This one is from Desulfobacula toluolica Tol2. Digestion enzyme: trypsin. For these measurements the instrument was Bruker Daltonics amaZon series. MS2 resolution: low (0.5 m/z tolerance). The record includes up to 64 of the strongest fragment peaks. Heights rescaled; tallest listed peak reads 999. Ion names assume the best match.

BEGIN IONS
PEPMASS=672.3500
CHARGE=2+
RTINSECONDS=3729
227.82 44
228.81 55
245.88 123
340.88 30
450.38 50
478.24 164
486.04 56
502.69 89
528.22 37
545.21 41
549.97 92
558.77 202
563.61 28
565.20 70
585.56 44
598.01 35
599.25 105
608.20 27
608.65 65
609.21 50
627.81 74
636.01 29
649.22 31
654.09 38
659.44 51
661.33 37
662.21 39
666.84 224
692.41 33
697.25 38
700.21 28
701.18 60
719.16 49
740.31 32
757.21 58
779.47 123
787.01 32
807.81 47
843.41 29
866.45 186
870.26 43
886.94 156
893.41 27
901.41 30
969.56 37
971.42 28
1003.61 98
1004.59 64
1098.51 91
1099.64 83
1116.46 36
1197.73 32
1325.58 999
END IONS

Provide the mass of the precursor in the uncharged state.
Computed: 1342.685 Da. Method: (m/z − 1.00728) × 2.

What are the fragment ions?
245.88 [y2 +VK]; 545.21 [y5 +VAE]; 692.41 [y6 +F]; 779.47 [y7 +S]; 866.45 [y8 +S]; 1003.61 [y9 +H]; 502.69 [y9++]; 1116.46 [y10 +L]; 558.77 [y10++]; 478.24 [b5]; 565.20 [b6 +S]; 969.56 [b10]; 1098.51 [b11 +E]; 528.22 [y5-NH3]; 450.38 [a5]; 549.97 [b11++ or y10-H2O++]; 599.25 [b12++ or y11-H2O++]; 1004.59 [y9 M+1]

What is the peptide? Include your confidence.
AGVLHSSFVAEVK
Match confidence: 99%
Lower-ranked matches: n/a

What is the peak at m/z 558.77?
Peak m/z 558.77 -> y10++: the last 10 residues (LHSSFVAEVK), charge 2+.

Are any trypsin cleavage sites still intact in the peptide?
No site was missed.

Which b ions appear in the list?
b5, b6, b10 and b11.